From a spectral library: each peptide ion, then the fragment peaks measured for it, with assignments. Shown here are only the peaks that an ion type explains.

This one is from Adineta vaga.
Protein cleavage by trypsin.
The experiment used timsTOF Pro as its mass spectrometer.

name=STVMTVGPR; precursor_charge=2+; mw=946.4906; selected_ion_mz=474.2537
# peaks
- 660.350   100 <y6+>
- 529.310   68 <y5+>
- 759.419   61 <y7+>
- 428.266   19 <y4+>
- 329.194   10 <y3+>
- 642.339   8 <y6-H2O+>
- 270.146   6 <b3-H2O+>
- 272.172   6 <y2+>
- 658.325   2 <b7-H2O+>
- 288.159   2 <b3+>
P(correct): 99%

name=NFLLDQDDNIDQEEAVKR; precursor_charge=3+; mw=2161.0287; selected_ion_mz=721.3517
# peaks
- 894.423   100 <y15++>
- 951.468   68 <y16++ iso1>
- 837.883   63 <y14++>
- 950.966   47 <y16++>
- 375.204   43 <b3+>
- 859.460   37 <y7+>
- 780.873   25 <y13++ iso1>
- 771.859   22 <y13-NH3++>
- 234.124   22 <a2+>
- 780.368   20 <y13++>
- 975.491   20 <y8+ iso1>
- 974.491   18 <y8+>
- 602.361   16 <y5+>
- 716.841   15 <y12++ iso1>
- 658.819   14 <y11++>
- 473.323   14 <y4+>
- 262.115   13 <b2+>
- 358.178   13 <b3-NH3+>
- 1201.619   13 <y10+>
- 956.484   12 <y8-H2O+>
- 716.343   12 <y12++>
- 402.285   10 <y3+>
- 731.407   9 <y6+>
- 715.340   9 <p-H2O+++>
- 885.420   8 <y15-H2O++>
- 347.208   7 <a3+>
P(correct): 99%